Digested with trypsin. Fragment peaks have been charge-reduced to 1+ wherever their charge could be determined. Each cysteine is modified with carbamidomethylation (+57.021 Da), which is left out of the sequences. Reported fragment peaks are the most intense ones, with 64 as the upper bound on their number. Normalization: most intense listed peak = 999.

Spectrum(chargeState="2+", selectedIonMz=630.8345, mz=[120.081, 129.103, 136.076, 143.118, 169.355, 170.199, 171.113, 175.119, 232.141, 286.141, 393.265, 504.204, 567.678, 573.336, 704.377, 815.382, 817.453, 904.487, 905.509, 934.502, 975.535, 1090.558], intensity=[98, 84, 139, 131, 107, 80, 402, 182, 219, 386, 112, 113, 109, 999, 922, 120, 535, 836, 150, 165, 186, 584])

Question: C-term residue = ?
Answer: Arginine [R].

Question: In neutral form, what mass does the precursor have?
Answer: Applying (m/z − 1.00728) × 2 yields 1259.654 Da.

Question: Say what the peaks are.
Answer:
| m/z | ion |
|---|---|
| 175.119 | y1 |
| 573.336 | y5 |
| 704.377 | y6 |
| 817.453 | y7 |
| 904.487 | y8 |
| 975.535 | y9 |
| 1090.558 | y10 |
| 171.113 | b2 |
| 286.141 | b3 |
| 143.118 | a2 |

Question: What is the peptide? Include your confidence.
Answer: VADASIMPSITR
Match confidence: 0.99

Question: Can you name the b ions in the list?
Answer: b2 and b3.

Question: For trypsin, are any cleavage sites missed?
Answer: Missed sites: 0.

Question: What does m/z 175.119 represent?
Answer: The signal at m/z 175.119 corresponds to y1, namely the last residue (R), charge 1+.